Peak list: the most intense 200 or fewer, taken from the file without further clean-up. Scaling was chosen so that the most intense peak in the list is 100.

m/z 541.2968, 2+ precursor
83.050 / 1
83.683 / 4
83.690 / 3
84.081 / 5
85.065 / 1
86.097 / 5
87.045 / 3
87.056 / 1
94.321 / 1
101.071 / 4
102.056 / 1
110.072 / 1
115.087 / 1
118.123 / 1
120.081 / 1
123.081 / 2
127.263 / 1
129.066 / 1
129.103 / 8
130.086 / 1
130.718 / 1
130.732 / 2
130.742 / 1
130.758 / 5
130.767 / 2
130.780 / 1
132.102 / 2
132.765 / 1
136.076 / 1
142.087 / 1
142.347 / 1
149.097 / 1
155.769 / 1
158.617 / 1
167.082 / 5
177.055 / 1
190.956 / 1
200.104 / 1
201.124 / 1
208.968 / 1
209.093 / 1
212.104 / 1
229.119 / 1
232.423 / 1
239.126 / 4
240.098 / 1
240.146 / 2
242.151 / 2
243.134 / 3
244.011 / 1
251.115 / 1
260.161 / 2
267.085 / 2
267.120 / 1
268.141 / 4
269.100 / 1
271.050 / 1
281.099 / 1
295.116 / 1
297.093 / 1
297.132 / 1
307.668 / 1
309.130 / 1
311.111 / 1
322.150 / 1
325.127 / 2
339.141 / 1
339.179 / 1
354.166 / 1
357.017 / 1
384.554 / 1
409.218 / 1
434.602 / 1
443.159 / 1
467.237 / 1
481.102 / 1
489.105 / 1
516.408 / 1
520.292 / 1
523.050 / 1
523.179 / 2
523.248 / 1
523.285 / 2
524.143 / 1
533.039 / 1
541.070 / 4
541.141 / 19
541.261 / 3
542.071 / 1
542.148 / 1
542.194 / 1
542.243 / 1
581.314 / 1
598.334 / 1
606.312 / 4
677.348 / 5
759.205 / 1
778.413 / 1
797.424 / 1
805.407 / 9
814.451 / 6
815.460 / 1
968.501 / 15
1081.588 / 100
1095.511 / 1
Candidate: (-17.03)-QRAQRAQQL [99%]
Mass error: +0.2 ppm | Explained intensity: 51% | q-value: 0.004 | Protein: Leucine zipper putative tumor suppressor 2 (LZTS2, Q9BRK4) | Position in protein: 381-389 | Organism: Homo sapiens | Precursor neutral mass: 1080.579 Da
Peak labels:
  86.097 imm L/I
  101.071 imm Q
  132.102 y1
  240.146 a2
  242.151 y2-H2O
  243.134 y2-NH3
  251.115 b2-NH3
  260.161 y2
  268.141 b2
  322.150 b3-NH3
  339.179 b3
  467.237 b4
  598.334 y5-NH3
  606.312 b5-NH3
  677.348 b6-NH3
  797.424 y7-NH3
  805.407 b7-NH3
  814.451 y7
  815.460 y7 M+1
  1081.588 precursor

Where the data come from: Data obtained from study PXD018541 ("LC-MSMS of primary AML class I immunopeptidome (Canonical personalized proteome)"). The sample material stems from Homo sapiens. Sample details: material: leukemic blasts; clinical group: acute myeloid leukemia; extract: MHC class I peptides. No protease was used to prepare these peptides. MS instrument: Q Exactive HF.